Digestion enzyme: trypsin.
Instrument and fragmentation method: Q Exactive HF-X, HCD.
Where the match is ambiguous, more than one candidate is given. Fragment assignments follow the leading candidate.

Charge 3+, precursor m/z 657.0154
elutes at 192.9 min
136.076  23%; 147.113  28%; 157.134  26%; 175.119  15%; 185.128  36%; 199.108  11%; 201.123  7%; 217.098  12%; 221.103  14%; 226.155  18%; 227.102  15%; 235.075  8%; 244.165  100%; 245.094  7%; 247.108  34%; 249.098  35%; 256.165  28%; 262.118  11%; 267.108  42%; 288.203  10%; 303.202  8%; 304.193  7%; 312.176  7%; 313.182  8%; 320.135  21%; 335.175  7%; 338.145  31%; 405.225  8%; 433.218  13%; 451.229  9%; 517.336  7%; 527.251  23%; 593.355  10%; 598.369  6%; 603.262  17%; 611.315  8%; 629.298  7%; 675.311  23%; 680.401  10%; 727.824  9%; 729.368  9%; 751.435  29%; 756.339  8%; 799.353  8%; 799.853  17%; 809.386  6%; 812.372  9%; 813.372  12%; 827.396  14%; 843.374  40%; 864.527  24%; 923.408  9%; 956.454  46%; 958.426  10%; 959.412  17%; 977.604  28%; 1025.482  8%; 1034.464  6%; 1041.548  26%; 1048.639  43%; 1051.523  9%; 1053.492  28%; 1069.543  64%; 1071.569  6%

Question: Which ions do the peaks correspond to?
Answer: 147.113 y1 +K | 335.175 y3 +MG | 611.315 y5 +YL | 827.396 y7 +TD | 1053.492 y9 +PE | 527.251 y9++ | 185.128 b2 +AI | 256.165 b3 +A | 809.386 y7-H2O | 157.134 a2 | 136.076 imm. Y

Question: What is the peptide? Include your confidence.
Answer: AIAGTLKFNPETDYLMGK
Reliability: 0.90
Not ruled out: none close

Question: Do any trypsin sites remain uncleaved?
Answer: The enzyme failed to cut after K7, giving a count of 1.

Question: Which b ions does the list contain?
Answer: b2 and b3.

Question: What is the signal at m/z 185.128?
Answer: You are looking at b2 at m/z 185.128, which corresponds to the first 2 residues (AI), charge 1+.